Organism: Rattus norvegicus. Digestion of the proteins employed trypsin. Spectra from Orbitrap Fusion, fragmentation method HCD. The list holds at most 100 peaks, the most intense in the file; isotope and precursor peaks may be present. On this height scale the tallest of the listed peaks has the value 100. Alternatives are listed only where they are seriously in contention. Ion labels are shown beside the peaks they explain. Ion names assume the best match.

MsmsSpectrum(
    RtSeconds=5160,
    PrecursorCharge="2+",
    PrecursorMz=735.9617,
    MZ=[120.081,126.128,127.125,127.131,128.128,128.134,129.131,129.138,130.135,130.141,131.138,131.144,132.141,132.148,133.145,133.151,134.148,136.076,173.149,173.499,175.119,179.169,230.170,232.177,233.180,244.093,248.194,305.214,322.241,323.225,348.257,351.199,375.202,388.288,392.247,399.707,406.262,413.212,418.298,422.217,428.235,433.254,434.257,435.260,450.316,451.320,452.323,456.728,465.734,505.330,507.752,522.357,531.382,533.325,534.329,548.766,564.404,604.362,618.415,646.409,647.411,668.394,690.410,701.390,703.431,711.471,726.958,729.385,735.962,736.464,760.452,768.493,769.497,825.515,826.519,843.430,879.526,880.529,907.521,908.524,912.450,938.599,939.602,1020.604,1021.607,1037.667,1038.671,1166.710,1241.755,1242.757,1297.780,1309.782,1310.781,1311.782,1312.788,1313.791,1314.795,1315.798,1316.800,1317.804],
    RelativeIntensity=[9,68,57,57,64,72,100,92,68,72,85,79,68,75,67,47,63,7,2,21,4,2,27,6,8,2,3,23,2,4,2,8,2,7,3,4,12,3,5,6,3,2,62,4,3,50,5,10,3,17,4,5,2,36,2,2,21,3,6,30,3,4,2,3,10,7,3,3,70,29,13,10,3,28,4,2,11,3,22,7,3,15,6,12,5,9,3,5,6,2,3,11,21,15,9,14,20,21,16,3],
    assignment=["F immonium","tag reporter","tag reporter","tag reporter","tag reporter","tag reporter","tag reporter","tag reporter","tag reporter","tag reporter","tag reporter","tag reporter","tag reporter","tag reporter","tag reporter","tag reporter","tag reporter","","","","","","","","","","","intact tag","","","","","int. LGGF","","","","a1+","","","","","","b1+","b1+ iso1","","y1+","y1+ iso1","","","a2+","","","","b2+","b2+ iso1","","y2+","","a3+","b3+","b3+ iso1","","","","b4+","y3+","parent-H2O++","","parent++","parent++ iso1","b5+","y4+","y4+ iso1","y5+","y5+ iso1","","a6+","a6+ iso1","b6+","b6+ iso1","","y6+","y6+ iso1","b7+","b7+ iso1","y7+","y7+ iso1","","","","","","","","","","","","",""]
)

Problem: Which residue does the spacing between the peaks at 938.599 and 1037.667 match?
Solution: The separation is 99.068, consistent with valine (V) at residue mass 99.068.

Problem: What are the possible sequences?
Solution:
#1 [+304.2071]-EVLGGFLK[+304.2071] | 0.99

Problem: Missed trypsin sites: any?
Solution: None present.

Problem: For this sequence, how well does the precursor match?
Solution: The calculated m/z equals 735.9624; accordingly, the error equals -1.0 ppm.

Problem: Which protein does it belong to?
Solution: Sorting nexin (Snx32, F1LU14), residues 184 to 191 (not unique: other genes encoding it, 1).

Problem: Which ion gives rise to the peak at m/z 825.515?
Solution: That peak, m/z 825.515, is y5+: the last 5 residues (GGFLK), charge 1+.